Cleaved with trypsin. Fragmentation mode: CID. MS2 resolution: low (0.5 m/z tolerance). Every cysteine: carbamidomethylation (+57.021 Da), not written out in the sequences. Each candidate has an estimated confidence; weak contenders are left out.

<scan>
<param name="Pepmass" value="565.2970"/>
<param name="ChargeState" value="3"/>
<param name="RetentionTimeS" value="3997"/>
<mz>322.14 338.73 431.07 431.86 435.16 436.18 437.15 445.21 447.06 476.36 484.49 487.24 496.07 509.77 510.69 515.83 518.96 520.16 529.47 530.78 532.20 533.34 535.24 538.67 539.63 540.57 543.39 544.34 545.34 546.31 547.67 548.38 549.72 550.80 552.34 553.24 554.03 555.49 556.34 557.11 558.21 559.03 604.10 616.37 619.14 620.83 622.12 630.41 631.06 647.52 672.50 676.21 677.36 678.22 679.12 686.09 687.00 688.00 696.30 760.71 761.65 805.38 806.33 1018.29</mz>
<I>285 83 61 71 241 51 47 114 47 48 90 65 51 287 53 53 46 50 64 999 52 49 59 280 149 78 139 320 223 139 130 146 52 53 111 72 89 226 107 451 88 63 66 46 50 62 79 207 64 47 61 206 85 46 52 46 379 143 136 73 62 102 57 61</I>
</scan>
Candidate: KMLDQCLELQLFR
Match probability: 0.99
Chemical formula: C74H124N20O21S2
Error: +0.0 ppm
Share of listed intensity explained: 46%
Order not shown by the fragments: K1-Q5, C6-L7, L9-Q10, F12-R13
Marked peaks: 322.14 y2, 435.16 y3, 676.21 y5, 338.73 y5++, 805.38 y6, 616.37 b5, 445.21 b7++, 1018.29 b8, 509.77 b8++, 630.41 b10++, 687.00 b11++, 530.78 y8-H2O++, 557.11 b9-H2O++, 436.18 y3 iso1, 677.36 y5 iso1, 806.33 y6 iso1